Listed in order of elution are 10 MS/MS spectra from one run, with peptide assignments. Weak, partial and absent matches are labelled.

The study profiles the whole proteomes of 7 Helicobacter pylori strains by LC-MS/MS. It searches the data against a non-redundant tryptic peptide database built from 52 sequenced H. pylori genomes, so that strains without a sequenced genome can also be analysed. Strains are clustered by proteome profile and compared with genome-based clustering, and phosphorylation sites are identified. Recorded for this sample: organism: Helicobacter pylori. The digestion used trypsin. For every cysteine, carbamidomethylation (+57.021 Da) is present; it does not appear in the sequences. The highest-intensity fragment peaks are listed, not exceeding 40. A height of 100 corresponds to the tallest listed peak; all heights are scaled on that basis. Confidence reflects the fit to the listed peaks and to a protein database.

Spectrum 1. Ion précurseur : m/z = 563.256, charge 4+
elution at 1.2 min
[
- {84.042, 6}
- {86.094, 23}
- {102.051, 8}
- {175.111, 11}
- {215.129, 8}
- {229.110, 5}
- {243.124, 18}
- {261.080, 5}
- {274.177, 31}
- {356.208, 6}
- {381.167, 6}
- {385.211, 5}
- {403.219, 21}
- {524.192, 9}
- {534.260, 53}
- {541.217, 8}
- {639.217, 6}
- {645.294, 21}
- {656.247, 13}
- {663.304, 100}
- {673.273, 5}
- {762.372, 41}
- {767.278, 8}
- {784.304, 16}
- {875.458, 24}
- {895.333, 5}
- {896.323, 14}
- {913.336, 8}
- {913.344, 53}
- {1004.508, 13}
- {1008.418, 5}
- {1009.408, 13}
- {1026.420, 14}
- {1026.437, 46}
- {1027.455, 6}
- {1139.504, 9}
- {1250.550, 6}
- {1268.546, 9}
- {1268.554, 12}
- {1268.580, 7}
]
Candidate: no peptide assigned
Observed mass: 2248.995 Da

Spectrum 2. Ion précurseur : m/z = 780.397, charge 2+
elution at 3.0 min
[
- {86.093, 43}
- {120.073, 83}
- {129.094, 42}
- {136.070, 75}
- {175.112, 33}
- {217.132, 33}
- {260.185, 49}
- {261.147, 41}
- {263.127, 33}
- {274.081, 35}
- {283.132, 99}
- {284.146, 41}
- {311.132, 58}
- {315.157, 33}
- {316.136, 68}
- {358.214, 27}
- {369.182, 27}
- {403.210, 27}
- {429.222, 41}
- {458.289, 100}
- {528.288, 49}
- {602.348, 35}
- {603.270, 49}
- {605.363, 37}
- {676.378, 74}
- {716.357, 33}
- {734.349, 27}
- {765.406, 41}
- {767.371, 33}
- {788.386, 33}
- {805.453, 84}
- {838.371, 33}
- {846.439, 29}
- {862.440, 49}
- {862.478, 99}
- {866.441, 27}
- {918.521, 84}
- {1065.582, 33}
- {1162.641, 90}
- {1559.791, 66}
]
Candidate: FYSPFLEAFPTLK, firm
PTMs: none
Observed mass: 1558.779 Da
Assignments:
* 86.093 = immonium L/I
* 260.185 = y2
* 283.132 = a2
* 311.132 = b2
* 358.214 = int PFL
* 403.210 = y7++
* 458.289 = y4
* 605.363 = y5
* 676.378 = y6
* 788.386 = y7-NH3
* 805.453 = y7
* 918.521 = y8
* 1065.582 = y9
* 1162.641 = y10
* 1559.791 = prec

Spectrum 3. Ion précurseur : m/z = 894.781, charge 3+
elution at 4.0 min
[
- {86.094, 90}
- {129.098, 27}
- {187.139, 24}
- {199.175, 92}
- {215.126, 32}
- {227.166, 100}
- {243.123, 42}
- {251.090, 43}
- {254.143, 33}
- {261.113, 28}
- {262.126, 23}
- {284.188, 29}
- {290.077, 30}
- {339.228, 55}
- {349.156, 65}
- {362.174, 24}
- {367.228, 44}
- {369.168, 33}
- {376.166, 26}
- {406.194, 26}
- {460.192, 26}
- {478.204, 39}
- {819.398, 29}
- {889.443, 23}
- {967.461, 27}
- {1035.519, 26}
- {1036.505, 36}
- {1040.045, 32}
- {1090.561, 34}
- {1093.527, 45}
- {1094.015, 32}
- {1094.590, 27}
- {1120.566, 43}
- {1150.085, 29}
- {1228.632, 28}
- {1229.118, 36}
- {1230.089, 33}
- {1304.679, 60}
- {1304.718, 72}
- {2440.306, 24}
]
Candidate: LLGTLDYKNACEPLKFDLLESDK, good
PTMs: only the fixed ones
Protein match: Uncharacterized protein (AA977_00745, A0A1A9HDC1)
Observed mass: 2681.321 Da
Assignments:
* 86.094 = immonium L/I
* 199.175 = a2
* 227.166 = b2
* 284.188 = b3
* 367.228 = b4-H2O
* 460.192 = y4-H2O
* 478.204 = y4
* 819.398 = y7
* 1035.519 = y17++
* 1094.590 = y9
* 1228.632 = y21++
* 1229.118 = y21++ isotope
* 1304.718 = y11

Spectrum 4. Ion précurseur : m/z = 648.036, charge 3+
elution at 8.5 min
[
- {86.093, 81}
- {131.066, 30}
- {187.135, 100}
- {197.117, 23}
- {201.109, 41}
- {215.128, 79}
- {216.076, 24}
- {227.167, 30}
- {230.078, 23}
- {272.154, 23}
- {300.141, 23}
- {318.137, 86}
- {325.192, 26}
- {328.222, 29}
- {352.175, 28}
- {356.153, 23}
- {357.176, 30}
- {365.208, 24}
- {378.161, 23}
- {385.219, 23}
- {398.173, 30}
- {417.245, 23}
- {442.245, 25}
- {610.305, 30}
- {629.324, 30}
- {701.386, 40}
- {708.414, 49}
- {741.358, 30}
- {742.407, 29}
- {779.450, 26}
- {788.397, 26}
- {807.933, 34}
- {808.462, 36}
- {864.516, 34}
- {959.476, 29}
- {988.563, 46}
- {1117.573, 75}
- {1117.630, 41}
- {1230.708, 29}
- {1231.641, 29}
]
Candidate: TLISIALLESSLGLNNKR, good
PTMs: none
Observed mass: 1941.086 Da
Assignments:
* 86.093 = immonium L/I
* 187.135 = a2
* 272.154 = int SIA
* 328.222 = b3
* 417.245 = y3
* 442.245 = y8-H2O++
* 701.386 = y6
* 807.933 = y15++
* 864.516 = y16++
* 988.563 = y9
* 1117.573 = y10
* 1230.708 = y11

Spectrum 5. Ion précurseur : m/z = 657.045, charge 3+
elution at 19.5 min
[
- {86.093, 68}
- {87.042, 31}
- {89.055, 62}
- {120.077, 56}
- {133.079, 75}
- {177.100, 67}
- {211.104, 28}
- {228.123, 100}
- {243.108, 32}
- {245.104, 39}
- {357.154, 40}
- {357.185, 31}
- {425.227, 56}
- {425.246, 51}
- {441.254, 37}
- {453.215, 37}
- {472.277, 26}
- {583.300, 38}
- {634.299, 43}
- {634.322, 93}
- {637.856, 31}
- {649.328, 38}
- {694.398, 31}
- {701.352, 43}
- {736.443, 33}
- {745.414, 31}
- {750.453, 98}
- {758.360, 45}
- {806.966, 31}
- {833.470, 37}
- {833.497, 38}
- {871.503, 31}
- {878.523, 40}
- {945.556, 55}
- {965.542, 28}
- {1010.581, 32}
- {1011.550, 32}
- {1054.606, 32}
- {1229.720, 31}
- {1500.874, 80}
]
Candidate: LNEIILNTILSTLNNRK, good
PTMs: none
Protein match: Ferrochelatase (hemH, A0A4Y4SKQ3)
Observed mass: 1968.113 Da
Assignments:
* 86.093 = a1
* 211.104 = b2-NH3
* 357.185 = b3
* 745.414 = y6
* 750.453 = y13++
* 806.966 = y14++
* 871.503 = y15++
* 945.556 = y8

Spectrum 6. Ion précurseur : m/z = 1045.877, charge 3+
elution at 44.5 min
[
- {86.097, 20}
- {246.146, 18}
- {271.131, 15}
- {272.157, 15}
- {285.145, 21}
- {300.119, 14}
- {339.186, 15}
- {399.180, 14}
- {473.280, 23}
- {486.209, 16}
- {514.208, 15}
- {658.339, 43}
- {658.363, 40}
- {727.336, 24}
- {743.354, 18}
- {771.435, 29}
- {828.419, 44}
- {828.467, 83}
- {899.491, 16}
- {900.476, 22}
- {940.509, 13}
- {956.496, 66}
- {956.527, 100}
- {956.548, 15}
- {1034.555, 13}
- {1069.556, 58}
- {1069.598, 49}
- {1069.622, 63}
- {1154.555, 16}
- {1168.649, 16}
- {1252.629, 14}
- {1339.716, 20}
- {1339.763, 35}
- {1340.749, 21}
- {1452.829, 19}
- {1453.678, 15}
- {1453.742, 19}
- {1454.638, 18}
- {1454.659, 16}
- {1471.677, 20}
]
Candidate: DALNASGLEPSDVDSVILGNVLGAGLGQNIAR, fair; DALNASGLKPSDVDSVILGNVLGAGLGQNIAR with an M+1 precursor, speculative
Observed mass: 3134.609 Da
Assignments, taking the likeliest candidate:
* 86.097 = immonium L/I
* 272.157 = a3
* 300.119 = int PSD
* 473.280 = y4
* 514.208 = int PSDVD
* 658.363 = y6
* 771.435 = y7
* 828.467 = y8
* 899.491 = y9
* 956.527 = y10
* 1069.622 = y11
* 1168.649 = y12
* 1339.763 = y14
* 1340.749 = y14 isotope
* 1452.829 = y15
* 1453.678 = b15-H2O
* 1454.638 = b15-NH3
* 1454.659 = b15-H2O isotope
* 1471.677 = b15

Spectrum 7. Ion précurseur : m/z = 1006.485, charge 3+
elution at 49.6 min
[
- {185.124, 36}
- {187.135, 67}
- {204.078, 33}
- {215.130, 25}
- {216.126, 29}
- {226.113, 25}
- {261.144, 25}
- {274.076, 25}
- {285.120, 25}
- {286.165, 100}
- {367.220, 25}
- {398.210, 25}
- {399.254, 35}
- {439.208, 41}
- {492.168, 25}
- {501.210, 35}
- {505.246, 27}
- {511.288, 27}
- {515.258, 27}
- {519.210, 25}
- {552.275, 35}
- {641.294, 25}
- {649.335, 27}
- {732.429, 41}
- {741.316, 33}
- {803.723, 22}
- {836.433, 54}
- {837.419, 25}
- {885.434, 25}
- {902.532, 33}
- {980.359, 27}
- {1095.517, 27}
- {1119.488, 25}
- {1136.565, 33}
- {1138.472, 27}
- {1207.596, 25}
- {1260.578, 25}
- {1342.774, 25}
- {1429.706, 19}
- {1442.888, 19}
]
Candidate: unknown
Observed mass: 3016.433 Da

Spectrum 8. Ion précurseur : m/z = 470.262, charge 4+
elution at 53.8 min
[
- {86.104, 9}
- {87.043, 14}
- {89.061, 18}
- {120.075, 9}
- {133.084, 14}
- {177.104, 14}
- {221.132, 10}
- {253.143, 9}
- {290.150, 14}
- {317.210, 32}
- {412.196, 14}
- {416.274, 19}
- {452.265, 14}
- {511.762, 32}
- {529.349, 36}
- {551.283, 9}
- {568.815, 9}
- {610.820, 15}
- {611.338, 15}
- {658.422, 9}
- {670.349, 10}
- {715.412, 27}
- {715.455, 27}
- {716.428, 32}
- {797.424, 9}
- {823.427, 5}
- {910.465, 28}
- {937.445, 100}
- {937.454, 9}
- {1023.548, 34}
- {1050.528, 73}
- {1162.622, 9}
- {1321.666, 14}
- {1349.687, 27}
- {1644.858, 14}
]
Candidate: unidentified
Observed mass: 1877.019 Da

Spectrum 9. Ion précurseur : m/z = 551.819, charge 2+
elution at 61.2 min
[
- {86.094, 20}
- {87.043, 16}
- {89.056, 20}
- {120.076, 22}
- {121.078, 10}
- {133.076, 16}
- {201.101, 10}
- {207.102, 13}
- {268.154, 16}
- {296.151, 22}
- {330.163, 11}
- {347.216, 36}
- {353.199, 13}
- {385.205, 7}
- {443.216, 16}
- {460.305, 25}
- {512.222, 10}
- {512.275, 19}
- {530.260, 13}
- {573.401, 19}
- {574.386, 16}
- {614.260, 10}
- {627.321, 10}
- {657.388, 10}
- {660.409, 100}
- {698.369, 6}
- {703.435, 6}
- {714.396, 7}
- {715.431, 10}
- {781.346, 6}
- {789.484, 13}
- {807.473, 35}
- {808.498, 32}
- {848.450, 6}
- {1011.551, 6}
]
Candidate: [-17.0265]-QAIFSLLSLK, firm
PTMs: cyclisation to pyroglutamate on the N-terminus
Observed mass: 1101.623 Da
Assignments:
* 86.094 = immonium L/I
* 120.076 = immonium F
* 268.154 = a3
* 296.151 = b3
* 347.216 = y3
* 443.216 = b4
* 460.305 = y4
* 512.222 = b5-H2O
* 530.260 = b5
* 660.409 = y6
* 789.484 = y7-H2O
* 807.473 = y7

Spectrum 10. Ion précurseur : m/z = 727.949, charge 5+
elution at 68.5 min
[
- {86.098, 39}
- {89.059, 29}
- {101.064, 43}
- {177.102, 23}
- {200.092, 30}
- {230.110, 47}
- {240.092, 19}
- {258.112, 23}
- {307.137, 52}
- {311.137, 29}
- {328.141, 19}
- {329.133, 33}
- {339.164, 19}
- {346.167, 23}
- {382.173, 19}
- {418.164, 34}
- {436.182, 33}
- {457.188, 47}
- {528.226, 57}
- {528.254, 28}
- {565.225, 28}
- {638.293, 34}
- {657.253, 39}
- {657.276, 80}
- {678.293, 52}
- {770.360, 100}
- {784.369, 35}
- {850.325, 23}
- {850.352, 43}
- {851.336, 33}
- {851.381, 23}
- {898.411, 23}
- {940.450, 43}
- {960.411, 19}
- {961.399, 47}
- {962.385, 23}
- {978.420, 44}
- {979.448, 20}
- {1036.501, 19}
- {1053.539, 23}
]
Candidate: AEAQAEILNLAKQVANNFHSIQGPIQGDLEECK, good
PTMs: only the fixed ones
Observed mass: 3634.709 Da
Assignments:
* 86.098 = immonium L/I
* 307.137 = y2
* 382.173 = b4-H2O
* 418.164 = y3-H2O
* 436.182 = y3
* 565.225 = y4
* 678.293 = y5
* 850.352 = y7
* 940.450 = b9
* 960.411 = y8-H2O
* 961.399 = y8-NH3
* 978.420 = y8
* 1036.501 = b10-NH3
* 1053.539 = b10